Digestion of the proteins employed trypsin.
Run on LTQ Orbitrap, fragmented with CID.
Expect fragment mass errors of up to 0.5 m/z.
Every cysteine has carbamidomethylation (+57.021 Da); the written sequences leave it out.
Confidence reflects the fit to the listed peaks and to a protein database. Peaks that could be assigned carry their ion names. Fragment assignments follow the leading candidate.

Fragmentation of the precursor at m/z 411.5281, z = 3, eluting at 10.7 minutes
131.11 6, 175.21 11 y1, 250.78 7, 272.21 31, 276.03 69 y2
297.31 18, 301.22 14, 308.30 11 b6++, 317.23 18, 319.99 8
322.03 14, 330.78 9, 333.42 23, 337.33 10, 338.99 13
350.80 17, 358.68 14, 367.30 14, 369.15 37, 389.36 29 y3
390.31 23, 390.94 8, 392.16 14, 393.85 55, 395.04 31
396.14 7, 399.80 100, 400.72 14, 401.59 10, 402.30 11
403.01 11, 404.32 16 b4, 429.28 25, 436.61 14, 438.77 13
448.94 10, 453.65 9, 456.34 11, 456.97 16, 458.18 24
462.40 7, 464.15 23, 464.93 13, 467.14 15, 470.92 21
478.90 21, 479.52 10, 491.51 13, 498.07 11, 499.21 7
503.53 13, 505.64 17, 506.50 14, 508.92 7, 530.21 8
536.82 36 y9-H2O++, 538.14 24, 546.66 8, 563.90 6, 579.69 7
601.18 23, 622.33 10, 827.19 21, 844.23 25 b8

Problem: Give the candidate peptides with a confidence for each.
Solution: AANM[Oxidation]PNDNITR
Conf.: 0.98